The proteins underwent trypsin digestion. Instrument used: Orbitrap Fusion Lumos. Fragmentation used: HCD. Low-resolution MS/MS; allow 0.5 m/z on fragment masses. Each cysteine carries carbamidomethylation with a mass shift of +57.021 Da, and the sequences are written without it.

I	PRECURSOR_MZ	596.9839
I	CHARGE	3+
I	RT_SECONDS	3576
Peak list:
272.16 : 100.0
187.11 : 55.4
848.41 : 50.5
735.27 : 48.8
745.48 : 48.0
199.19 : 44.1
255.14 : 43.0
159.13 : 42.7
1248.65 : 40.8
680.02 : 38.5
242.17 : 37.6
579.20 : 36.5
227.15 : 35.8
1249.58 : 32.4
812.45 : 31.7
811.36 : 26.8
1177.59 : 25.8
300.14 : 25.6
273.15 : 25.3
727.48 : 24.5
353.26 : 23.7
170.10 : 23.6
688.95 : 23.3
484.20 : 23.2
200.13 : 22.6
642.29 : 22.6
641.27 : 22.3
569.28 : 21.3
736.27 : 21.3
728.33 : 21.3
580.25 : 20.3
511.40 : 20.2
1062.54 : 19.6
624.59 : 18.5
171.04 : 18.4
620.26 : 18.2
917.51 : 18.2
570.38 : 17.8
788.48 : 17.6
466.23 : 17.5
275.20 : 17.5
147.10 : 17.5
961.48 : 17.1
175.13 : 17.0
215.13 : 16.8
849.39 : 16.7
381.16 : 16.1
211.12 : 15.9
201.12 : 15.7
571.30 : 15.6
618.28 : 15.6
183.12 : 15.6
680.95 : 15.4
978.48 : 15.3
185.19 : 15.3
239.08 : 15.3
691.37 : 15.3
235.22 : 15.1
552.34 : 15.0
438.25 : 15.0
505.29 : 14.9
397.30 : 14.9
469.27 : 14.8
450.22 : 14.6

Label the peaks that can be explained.
y1 147.10 | immonium W 159.13 | a2 272.16 | y2 275.20 | b2 300.14 | y5 620.26 | y12-H2O++ 680.02 | y12++ 688.95 | b6 727.48 | y6 735.27 | y6 isotope 736.27 | y13++ 745.48 | y7 848.41 | y7 isotope 849.39 | y8 961.48 | y9 1062.54 | y10 1177.59 | y11 1248.65 | y11 isotope 1249.58

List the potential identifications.
WIIQADTLLDESEKK, almost certain

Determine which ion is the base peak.
That's a2 at m/z 272.16, in other words the first 2 residues (WI), charge 1+, minus CO.

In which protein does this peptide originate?
Dystrophin (DMD, P11532), residues 1694 to 1708.

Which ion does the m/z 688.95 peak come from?
At m/z 688.95 the ion is y12++, which denotes the last 12 residues (QADTLLDESEKK), charge 2+.